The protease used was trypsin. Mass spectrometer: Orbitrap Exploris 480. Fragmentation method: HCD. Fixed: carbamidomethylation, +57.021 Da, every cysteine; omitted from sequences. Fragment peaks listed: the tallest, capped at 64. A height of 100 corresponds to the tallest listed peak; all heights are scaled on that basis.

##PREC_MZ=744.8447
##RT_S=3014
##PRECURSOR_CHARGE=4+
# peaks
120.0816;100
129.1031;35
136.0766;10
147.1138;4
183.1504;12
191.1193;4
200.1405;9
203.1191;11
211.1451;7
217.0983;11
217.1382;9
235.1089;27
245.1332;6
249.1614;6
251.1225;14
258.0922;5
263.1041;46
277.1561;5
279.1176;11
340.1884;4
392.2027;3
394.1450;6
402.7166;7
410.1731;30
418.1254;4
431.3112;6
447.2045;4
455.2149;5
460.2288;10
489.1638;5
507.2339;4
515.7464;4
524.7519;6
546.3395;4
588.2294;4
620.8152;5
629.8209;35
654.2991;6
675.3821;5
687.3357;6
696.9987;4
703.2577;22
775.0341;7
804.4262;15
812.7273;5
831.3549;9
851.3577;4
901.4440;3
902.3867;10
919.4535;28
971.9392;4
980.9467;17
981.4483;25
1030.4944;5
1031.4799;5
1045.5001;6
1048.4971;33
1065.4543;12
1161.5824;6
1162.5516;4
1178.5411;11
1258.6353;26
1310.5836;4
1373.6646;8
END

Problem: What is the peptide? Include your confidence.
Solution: FDFMLYAKPCCAVDPIEN[+0.9840]EEDRKK
Posterior probability: 99%
Other possibilities: none

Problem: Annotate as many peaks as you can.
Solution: {"120.08": "imm F", "129.10": "y1-H2O", "136.08": "imm Y", "147.11": "y1", "183.15": "internal PI-CO", "200.14": "internal AK", "211.15": "internal PI", "217.14": "internal ML-CO", "235.11": "a2", "245.13": "internal ML", "249.16": "internal LY-CO", "251.12": "internal FM-CO", "258.09": "internal PC", "263.10": "b2", "277.16": "internal LY", "279.12": "internal FM", "340.19": "internal PIE", "392.20": "internal FML", "394.15": "internal DFM", "402.72": "y6++", "410.17": "b3", "418.13": "internal PCC", "431.31": "y3", "455.21": "internal DPIE", "460.23": "y7++", "489.16": "internal PCCA", "507.23": "internal DFML", "515.75": "y8-H2O++", "524.75": "y8++", "546.34": "y4", "588.23": "internal PCCAV", "620.82": "y10-H2O++", "629.82": "y10++", "654.30": "b5", "675.38": "y5", "687.34": "y11++", "697.00": "y17+++", "703.26": "internal PCCAVD", "775.03": "y19+++", "804.43": "y6", "812.73": "y20+++", "851.36": "b14-NH3++", "901.44": "y7-H2O", "919.45": "y7", "971.94": "y16-H2O++", "980.95": "y16++", "981.45": "y16++ isotope", "1030.49": "y8-H2O", "1031.48": "y8-NH3", "1048.50": "y8", "1161.58": "y9", "1258.64": "y10", "1373.66": "y11"}

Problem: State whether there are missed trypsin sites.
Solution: Total missed: 2 (after R22 and K23).